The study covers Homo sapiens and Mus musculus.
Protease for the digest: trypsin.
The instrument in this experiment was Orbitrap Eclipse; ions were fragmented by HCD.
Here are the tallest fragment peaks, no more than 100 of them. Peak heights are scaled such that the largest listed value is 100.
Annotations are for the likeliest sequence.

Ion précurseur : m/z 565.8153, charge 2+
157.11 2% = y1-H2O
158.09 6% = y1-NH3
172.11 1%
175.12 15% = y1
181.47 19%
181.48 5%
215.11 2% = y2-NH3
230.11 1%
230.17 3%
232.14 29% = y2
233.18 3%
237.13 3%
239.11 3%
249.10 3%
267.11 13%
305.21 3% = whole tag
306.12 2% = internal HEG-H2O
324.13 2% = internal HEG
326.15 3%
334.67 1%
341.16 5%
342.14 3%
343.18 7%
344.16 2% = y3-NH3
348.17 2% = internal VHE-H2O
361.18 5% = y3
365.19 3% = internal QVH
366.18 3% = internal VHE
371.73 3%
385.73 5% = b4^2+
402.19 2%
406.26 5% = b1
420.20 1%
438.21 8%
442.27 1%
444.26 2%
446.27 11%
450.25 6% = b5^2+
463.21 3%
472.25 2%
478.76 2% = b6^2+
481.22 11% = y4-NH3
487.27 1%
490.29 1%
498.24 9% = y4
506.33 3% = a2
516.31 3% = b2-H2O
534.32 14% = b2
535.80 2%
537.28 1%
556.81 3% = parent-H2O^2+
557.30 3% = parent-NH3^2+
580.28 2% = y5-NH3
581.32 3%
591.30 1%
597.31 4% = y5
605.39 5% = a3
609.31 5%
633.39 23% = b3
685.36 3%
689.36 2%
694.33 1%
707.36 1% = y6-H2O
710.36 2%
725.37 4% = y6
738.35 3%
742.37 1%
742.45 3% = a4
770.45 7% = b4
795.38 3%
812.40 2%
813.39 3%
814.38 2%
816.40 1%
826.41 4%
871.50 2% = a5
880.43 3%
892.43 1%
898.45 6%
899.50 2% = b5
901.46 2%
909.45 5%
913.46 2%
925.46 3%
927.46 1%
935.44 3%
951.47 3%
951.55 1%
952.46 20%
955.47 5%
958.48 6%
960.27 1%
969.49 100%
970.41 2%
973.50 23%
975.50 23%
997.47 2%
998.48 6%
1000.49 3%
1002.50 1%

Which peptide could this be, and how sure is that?
[TMTpro]-TQVHEGR
Match confidence: confident